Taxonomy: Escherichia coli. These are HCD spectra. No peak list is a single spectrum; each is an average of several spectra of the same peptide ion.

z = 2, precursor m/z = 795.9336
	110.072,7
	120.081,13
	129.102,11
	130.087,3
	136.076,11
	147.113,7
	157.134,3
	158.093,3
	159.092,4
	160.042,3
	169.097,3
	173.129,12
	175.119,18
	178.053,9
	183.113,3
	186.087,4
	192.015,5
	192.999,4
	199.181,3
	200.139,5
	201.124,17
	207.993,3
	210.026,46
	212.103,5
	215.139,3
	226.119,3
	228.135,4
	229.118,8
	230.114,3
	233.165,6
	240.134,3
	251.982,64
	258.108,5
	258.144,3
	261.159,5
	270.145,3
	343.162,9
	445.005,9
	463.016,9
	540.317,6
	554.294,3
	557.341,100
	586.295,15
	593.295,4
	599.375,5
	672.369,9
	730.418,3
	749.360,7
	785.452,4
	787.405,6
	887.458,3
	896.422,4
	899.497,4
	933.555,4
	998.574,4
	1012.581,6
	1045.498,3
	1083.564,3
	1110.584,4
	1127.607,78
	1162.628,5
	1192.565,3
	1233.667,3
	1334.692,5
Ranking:
1) QKTGNESLQFIAVR - good, 90%
Elemental formula: C69H115N21O22
Share of listed intensity explained: 9%
Bonds covered: 4 of 13
Peaks accounted for: imm(F) (120.081); y1-NH3+ (158.093); y1+ (175.119); b2-NH3+ (240.134); p-NH3++ (787.405); y8+ (933.555); y11+ (1233.667); y12+ (1334.692)